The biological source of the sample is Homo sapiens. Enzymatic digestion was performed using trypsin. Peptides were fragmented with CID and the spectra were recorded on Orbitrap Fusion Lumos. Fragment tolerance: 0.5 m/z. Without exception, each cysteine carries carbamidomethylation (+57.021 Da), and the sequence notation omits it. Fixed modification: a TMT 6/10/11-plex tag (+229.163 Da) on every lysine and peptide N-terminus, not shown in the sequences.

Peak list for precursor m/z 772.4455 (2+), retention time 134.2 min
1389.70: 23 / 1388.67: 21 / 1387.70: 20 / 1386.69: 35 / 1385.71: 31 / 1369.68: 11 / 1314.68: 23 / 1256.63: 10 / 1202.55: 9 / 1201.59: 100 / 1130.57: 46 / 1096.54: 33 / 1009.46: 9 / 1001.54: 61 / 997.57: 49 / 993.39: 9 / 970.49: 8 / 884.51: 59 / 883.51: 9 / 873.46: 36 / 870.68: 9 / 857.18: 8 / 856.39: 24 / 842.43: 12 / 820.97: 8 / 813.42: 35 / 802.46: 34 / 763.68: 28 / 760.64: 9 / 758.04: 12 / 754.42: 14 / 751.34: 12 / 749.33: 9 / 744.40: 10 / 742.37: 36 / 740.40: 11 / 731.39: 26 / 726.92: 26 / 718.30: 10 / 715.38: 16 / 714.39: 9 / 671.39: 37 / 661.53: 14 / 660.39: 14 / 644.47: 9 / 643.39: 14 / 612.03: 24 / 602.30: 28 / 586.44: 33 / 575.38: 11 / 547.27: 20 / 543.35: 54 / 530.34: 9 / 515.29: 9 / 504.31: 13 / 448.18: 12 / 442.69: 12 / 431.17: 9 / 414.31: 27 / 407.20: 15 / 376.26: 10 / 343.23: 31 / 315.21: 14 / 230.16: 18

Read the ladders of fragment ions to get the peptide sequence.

Since the precursor at m/z 772.4455 has charge 2+, its neutral mass is 1542.876 Da.

For the y series, read from the C-terminus and start from water plus a proton (19.018):
y 448.18: +429.16 = unidentified residues
y 547.27: +99.09 = V
y 660.39: +113.12 = L/I
y 731.39: +71.00 = A
y 802.46: +71.07 = A
y 873.46: +71.00 = A
y 1001.54: +128.08 = Q
y 1130.57: +129.03 = E
y 1201.59: +71.02 = A
Beyond the last y ion, up to the whole peptide (MH+): 342.29 = L/I with the terminal +229.16

b series, read from the N-terminus, beginning at a proton (1.007):
b1 343.23: +342.22 = L/I with the terminal +229.16
b2 414.31: +71.08 = A
b3 543.35: +129.04 = E
b4 671.39: +128.04 = Q
b5 742.37: +70.98 = A
b6 813.42: +71.05 = A
b7 884.51: +71.09 = A
b8 997.57: +113.06 = L/I
b9 1096.54: +98.97 = V
b10 1256.63: +160.09 = C(+57.02)
b11 1369.68: +113.05 = L/I
Difference between MH+ less water and the last b ion: 156.19 = R

Calculated mass 1542.875 Da; matched peptide LAEQAAAIVCLR. These steps cannot tell L from I.

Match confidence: 99%
Explained peaks: a1 315.21 | b1 343.23 | b2 414.31 | y3-NH3 431.17 | y3 448.18 | a3 515.29 | y4-NH3 530.34 | b3 543.35 | y4 547.27 | a4 or y5-NH3 643.39 | y5 660.39 | b4 671.39 | a5 or y6-NH3 714.39 | y6 731.39 | b5 742.37 | precursor-H2O(2+) 763.68 | y7 802.46 | b6 813.42 | y8 873.46 | b7 884.51 | b8 997.57 | y9 1001.54 | b9 1096.54 | y10 1130.57 | y11 1201.59 | y11 13C 1202.55 | b10 1256.63 | b11 1369.68